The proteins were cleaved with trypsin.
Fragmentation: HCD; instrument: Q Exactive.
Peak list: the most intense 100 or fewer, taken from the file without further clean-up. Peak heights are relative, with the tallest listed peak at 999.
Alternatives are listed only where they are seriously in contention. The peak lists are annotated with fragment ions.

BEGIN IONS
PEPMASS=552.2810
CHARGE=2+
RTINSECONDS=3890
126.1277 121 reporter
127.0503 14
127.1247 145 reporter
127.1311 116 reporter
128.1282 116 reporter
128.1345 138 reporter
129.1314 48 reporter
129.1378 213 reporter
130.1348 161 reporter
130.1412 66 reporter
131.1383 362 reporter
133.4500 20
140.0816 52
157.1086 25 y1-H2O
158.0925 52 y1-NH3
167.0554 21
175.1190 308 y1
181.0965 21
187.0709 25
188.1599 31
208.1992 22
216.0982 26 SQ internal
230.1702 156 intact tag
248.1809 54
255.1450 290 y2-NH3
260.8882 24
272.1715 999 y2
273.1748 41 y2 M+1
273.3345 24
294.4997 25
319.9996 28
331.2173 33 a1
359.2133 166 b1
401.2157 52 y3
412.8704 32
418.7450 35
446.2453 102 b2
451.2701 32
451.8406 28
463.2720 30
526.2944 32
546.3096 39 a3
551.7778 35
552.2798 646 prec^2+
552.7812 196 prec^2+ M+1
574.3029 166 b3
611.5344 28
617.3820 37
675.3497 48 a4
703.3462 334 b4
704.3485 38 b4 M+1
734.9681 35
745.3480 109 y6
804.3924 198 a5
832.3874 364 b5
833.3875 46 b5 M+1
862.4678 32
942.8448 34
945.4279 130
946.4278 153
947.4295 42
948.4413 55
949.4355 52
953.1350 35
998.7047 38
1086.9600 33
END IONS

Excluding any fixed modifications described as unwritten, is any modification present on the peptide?
Yes, it is modified: a TMT 6/10/11-plex tag on the N-terminus.

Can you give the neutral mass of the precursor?
1102.547 Da, the result of (m/z minus 1.00728) times 2.

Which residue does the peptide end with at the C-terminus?
R, arginine.

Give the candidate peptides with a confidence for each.
1. (tmt)-ESQEEPR, 0.99

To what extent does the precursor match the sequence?
Theoretical m/z = 552.2802, thus error = +1.5 ppm.

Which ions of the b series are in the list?
b1, b2, b3, b4 and b5.

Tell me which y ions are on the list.
y1, y2, y3 and y6.